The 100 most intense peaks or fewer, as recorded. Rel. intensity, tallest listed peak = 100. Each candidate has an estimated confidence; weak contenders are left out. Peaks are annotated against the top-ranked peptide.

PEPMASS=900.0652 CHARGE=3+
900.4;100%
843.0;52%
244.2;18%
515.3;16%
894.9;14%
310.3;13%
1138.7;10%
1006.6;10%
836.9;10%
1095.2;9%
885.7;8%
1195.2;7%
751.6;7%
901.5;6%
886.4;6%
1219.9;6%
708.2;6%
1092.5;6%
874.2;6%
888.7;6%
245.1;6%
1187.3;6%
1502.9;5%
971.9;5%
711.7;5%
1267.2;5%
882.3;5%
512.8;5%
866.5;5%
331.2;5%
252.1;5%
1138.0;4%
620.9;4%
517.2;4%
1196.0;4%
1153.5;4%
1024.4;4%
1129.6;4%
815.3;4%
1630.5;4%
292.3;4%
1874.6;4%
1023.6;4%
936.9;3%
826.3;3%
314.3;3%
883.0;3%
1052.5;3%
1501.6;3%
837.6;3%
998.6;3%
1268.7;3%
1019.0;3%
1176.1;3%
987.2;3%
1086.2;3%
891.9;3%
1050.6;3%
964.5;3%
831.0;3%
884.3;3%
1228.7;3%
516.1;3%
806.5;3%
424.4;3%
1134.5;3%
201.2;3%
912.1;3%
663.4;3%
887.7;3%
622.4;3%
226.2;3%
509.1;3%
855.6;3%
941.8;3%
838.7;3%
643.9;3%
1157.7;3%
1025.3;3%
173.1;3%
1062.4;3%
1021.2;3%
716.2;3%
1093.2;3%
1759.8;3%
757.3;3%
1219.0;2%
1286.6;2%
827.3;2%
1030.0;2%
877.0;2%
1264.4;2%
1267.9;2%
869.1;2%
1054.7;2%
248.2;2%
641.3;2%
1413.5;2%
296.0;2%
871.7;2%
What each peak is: 244.2 = y2, 331.2 = y3, 515.3 = y5, 886.4 = y8, 1023.6 = y9, 708.2 = y12++, 1501.6 = y13, 751.6 = y13++, 1759.8 = y15, 936.9 = y16++, 1030.0 = y18++, 1138.0 = y20++, 1195.2 = y21++, 843.0 = y22+++, 866.5 = y23+++, 173.1 = b2, 310.3 = b3, 424.4 = b4, 826.3 = b8, 971.9 = b17++, 1092.5 = b19++, 314.3 = y3-NH3, 1006.6 = y9-NH3, 1134.5 = y10-H2O, 836.9 = y22-H2O+++, 292.3 = b3-H2O, 622.4 = b6-H2O
Potential peptides:
  TAHNSEADLEESFN[+0.9840]EHELEPSSPK - 50%
Observed mass: 2697.174 Da

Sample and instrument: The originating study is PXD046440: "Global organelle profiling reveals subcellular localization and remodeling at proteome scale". Organisms in this study: Homo sapiens and Human coronavirus OC43. Conditions of this sample: strain: HEK293; material: cells. Enzyme: trypsin. Mass spectrometer: Orbitrap Fusion Lumos. Fragmentation method: HCD. Low-resolution MS/MS; allow 0.5 m/z on fragment masses.